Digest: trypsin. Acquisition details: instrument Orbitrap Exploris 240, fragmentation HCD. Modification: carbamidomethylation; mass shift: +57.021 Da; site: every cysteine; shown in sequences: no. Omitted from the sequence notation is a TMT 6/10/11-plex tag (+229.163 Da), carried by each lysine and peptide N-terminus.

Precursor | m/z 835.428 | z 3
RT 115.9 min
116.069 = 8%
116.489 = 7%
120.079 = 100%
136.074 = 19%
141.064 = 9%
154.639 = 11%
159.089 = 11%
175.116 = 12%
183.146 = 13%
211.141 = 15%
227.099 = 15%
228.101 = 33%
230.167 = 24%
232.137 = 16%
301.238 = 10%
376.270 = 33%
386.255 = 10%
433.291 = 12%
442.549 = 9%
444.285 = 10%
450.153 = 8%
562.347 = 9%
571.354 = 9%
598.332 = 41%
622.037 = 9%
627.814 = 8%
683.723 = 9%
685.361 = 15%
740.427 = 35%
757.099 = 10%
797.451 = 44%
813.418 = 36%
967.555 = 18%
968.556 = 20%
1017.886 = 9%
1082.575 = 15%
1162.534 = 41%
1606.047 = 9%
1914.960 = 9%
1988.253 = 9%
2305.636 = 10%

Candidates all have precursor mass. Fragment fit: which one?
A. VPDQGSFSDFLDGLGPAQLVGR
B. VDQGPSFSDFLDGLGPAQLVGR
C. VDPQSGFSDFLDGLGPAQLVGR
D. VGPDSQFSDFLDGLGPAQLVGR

VGPDSQFSDFLDGLGPAQLVGR (D).

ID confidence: 0.99
Fragment assignments:
- immonium F, 120.079
- y1, 175.116
- tag ion, 230.167
- y2, 232.137
- a1, 301.238
- b2, 386.255
- y4, 444.285
- b4, 598.332
- b5, 685.361
- y7, 740.427
- y8, 797.451
- b6, 813.418
- y10, 967.555
- y10 isotope, 968.556
- y11, 1082.575
- b9, 1162.534